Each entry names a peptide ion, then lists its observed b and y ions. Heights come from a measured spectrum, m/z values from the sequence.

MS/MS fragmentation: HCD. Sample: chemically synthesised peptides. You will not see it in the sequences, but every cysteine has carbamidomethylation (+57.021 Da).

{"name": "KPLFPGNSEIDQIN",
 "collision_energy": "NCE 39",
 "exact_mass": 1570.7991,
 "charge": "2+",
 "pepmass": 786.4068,
 "productMz": [133.061, 226.155, 246.145, 339.239, 421.232, 485.753, 486.307, 542.295, 583.360, 599.809, 640.382, 731.357, 754.425, 841.457, 970.499, 1083.583, 1198.610, 1326.669],
 "abundance": [75, 21, 30, 24, 5, 7, 100, 2, 5, 3, 8, 3, 16, 13, 68, 11, 22, 9],
 "ion": ["y1+", "b2+", "y2+", "b3+", "b8++", "b9++", "b4+", "b10++", "b5+", "b11++", "b6+", "y6+", "b7+", "b8+", "b9+", "b10+", "b11+", "b12+"]}

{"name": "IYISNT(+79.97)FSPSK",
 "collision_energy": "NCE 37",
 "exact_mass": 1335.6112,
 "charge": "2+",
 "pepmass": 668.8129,
 "productMz": [147.113, 234.145, 277.155, 331.198, 418.230, 565.298, 947.387, 1060.471],
 "abundance": [39, 19, 68, 100, 63, 28, 22, 17],
 "ion": ["y1+", "y2+", "b2+", "y3+", "y4+", "y5+", "y8+", "y9+"]}

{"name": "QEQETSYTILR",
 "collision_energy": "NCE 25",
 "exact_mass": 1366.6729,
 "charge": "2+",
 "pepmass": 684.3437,
 "productMz": [175.119, 258.108, 288.203, 386.167, 401.287, 427.243, 502.335, 515.210, 555.793, 616.257, 665.398, 752.430, 853.478, 967.400, 982.520, 1110.579, 1239.622],
 "abundance": [19, 54, 30, 12, 20, 2, 40, 6, 10, 3, 46, 87, 100, 2, 63, 61, 5],
 "ion": ["y1+", "b2+", "y2+", "b3+", "y3+", "y7++", "y4+", "b4+", "y9++", "b5+", "y5+", "y6+", "y7+", "b8+", "y8+", "y9+", "y10+"]}

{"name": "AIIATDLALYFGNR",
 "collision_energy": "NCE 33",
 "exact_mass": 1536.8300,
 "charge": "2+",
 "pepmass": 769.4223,
 "productMz": [175.119, 185.128, 289.162, 298.213, 346.183, 369.250, 470.297, 493.252, 585.324, 656.315, 677.362, 698.408, 769.399, 840.436, 882.529, 953.520, 1068.547, 1169.595, 1240.632, 1353.716],
 "abundance": [10, 100, 6, 63, 29, 21, 4, 43, 24, 72, 1, 8, 82, 84, 1, 44, 44, 69, 70, 23],
 "ion": ["y1+", "b2+", "y2+", "b3+", "y3+", "b4+", "b5+", "y4+", "b6+", "y5+", "y12++", "b7+", "y6+", "y7+", "b9+", "y8+", "y9+", "y10+", "y11+", "y12+"]}

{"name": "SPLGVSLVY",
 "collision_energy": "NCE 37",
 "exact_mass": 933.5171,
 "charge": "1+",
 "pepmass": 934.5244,
 "productMz": [182.081, 185.092, 281.150, 298.176, 355.198, 454.266, 541.298, 654.382],
 "abundance": [2, 32, 7, 34, 100, 38, 15, 5],
 "ion": ["y1+", "b2+", "y2+", "b3+", "b4+", "b5+", "b6+", "b7+"]}

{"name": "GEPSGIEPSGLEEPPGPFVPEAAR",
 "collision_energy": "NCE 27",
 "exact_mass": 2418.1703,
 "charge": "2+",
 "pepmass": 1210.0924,
 "productMz": [175.119, 246.156, 284.124, 317.193, 371.156, 428.178, 446.236, 541.262, 543.289, 670.304, 767.357, 854.389, 875.444, 886.478, 911.411, 939.965, 943.500, 996.507, 1024.495, 1025.018, 1040.552, 1117.060, 1137.605, 1153.537, 1266.648, 1282.580, 1379.633, 1395.690, 1508.774, 1533.707, 1565.796, 1749.881, 1876.896, 1878.923],
 "abundance": [7, 4, 2, 5, 2, 5, 1, 24, 74, 45, 2, 4, 22, 8, 3, 7, 4, 2, 7, 2, 11, 53, 100, 8, 12, 30, 2, 10, 2, 2, 4, 34, 6, 10],
 "ion": ["y1+", "y2+", "b3+", "y3+", "b4+", "b5+", "y4+", "b6+", "y5+", "b7+", "b8+", "b9+", "y17++", "y8+", "b10+", "y18++", "y9+", "y19++", "b11+", "y20++", "y10+", "y22++", "y11+", "b12+", "y12+", "b13+", "b14+", "y13+", "y14+", "b16+", "y15+", "y17+", "b19+", "y18+"]}

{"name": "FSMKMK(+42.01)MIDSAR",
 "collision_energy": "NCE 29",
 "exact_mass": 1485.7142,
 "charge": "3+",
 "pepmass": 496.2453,
 "productMz": [175.119, 235.108, 246.156, 281.153, 333.188, 398.198, 431.726, 448.215, 463.718, 494.243, 497.246, 561.299, 625.284, 626.814, 670.330, 692.340, 795.389, 862.445, 926.430, 993.486, 1121.581],
 "abundance": [7, 15, 3, 2, 32, 12, 1, 65, 1, 2, 4, 92, 4, 52, 100, 36, 18, 22, 14, 29, 4],
 "ion": ["y1+", "b2+", "y2+", "y5++", "y3+", "b6++", "y7++", "y4+", "b7++", "b4+", "y8++", "y5+", "b5+", "y10++", "y11++", "y6+", "b6+", "y7+", "b7+", "y8+", "y9+"]}

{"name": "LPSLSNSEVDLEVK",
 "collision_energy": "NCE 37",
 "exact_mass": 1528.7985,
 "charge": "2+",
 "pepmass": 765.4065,
 "productMz": [147.113, 211.144, 246.181, 298.176, 375.224, 488.308, 498.292, 603.335, 612.335, 702.403, 708.864, 828.410, 831.446, 918.478, 927.478, 1032.521, 1042.505, 1119.553, 1155.589, 1232.637, 1284.632, 1319.669, 1416.722],
 "abundance": [73, 60, 100, 95, 31, 79, 5, 62, 6, 44, 23, 14, 25, 42, 7, 34, 39, 86, 3, 29, 3, 53, 6],
 "ion": ["y1+", "b2+", "y2+", "b3+", "y3+", "y4+", "b5+", "y5+", "b6+", "y6+", "y13++", "b8+", "y7+", "y8+", "b9+", "y9+", "b10+", "y10+", "b11+", "y11+", "b12+", "y12+", "y13+"]}

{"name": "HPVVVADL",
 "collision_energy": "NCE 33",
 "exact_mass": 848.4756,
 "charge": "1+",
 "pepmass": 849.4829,
 "productMz": [235.119, 247.129, 318.166, 334.187, 417.234, 433.256, 516.303, 532.324, 603.361, 712.424, 718.388],
 "abundance": [100, 4, 2, 36, 4, 41, 4, 29, 17, 13, 30],
 "ion": ["b2+", "y2+", "y3+", "b3+", "y4+", "b4+", "y5+", "b5+", "b6+", "y7+", "b7+"]}

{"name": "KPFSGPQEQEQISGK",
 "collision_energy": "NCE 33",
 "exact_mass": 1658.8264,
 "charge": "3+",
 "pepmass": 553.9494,
 "productMz": [147.113, 204.134, 226.155, 259.142, 291.166, 307.668, 371.698, 373.223, 404.250, 436.219, 460.255, 500.248, 517.277, 532.309, 564.770, 572.286, 614.330, 661.352, 742.388, 757.368, 789.410, 871.431, 918.453, 999.489, 1046.511, 1128.532, 1256.591],
 "abundance": [7, 21, 11, 3, 66, 4, 7, 14, 28, 8, 9, 7, 100, 22, 3, 4, 13, 46, 40, 2, 24, 19, 25, 5, 1, 2, 2],
 "ion": ["y1+", "y2+", "b2+", "b5++", "y3+", "b6++", "b7++", "b3+", "y4+", "b8++", "b4+", "b9++", "b5+", "y5+", "b10++", "y10++", "b6+", "y6+", "b7+", "b14++", "y7+", "b8+", "y8+", "b9+", "y9+", "b10+", "b11+"]}

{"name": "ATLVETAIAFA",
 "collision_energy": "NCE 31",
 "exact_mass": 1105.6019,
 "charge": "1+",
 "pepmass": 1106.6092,
 "productMz": [173.092, 286.176, 385.245, 514.287, 615.335, 686.372, 799.456, 870.493],
 "abundance": [17, 54, 37, 70, 52, 100, 54, 22],
 "ion": ["b2+", "b3+", "b4+", "b5+", "b6+", "b7+", "b8+", "b9+"]}

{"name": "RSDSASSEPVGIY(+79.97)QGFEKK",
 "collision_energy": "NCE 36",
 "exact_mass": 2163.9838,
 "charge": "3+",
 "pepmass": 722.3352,
 "productMz": [147.113, 275.208, 359.167, 404.250, 410.675, 446.199, 459.202, 490.218, 517.237, 537.247, 546.760, 551.319, 575.271, 604.269, 608.340, 624.805, 691.301, 736.399, 820.343, 917.396, 961.433, 979.428, 1016.464, 1073.486, 1092.513, 1149.534, 1248.602, 1345.655],
 "abundance": [7, 11, 9, 4, 2, 5, 2, 5, 9, 2, 2, 4, 10, 13, 14, 2, 22, 8, 100, 2, 4, 24, 9, 13, 5, 35, 7, 5],
 "ion": ["y1+", "y2+", "b3+", "y3+", "b8++", "b4+", "b9++", "y7++", "b5+", "b11++", "y8++", "y4+", "y9++", "b6+", "y5+", "y10++", "b7+", "y6+", "b8+", "b9+", "y17++", "y7+", "b10+", "b11+", "y8+", "y9+", "y10+", "y11+"]}

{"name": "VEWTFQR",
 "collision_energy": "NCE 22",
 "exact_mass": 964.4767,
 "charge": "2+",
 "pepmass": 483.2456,
 "productMz": [175.119, 229.118, 303.178, 369.190, 415.198, 433.711, 450.246, 516.245, 551.294, 737.373, 866.416],
 "abundance": [3, 51, 4, 20, 4, 2, 11, 2, 23, 100, 12],
 "ion": ["y1+", "b2+", "y2+", "y5++", "b3+", "y6++", "y3+", "b4+", "y4+", "y5+", "y6+"]}